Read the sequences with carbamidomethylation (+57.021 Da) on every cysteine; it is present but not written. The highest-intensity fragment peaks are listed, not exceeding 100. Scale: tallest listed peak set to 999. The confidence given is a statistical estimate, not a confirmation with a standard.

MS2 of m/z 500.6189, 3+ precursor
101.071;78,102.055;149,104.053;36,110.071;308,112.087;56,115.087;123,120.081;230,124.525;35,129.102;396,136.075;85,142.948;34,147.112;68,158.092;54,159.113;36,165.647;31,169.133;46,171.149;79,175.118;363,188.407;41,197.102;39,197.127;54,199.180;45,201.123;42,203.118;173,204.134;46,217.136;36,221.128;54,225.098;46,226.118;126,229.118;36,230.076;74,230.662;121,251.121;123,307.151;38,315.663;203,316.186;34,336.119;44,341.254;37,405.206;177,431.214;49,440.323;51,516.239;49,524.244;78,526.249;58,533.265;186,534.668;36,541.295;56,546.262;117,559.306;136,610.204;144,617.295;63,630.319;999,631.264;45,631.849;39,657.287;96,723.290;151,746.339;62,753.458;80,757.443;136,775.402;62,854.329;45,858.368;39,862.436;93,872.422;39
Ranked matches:
1) VVKITSEIPQTER - 99%
Modified residues: none; Molecular formula: C65H114N18O22; Error: -0.4 ppm; Explained intensity: 40%; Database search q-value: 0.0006; Protein: SAP domain-containing ribonucleoprotein (SARNP, P82979); Protein positions: 90-102; Protein's organism: Homo sapiens; Measured neutral mass: 1498.835 Da
Interpreted peaks: 101.071 imm Q, 102.055 imm E, 112.087 imm R-17, 158.092 y1-17, 171.149 a2, 175.118 y1, 307.151 y5-17(2+), 315.663 y5(2+), 341.254 int. VKI, 405.206 y3, 431.214 int. ITSE, 440.323 b4, 516.239 y4-17, 533.265 y4, 630.319 y5, 757.443 b7
Likely interfering peptide: LLRELQEAQNER (3+), giving 546.262 y4, 617.295 y5, 746.339 y6, 753.458 b6

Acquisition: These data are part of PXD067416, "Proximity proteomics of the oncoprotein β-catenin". The analysed material came from Homo sapiens. Sample details: strain: HEK293T; material: cells, streptavidin pull-down of biotinylated proteins; treatment: biotin; dose: 500 µM biotin; time: 3 h biotin labelling; medium: DMEM with 10% fetal bovine serum. Protein digestion was performed with trypsin. Mass spectrometer: LTQ Orbitrap Velos. Fragmentation method: HCD.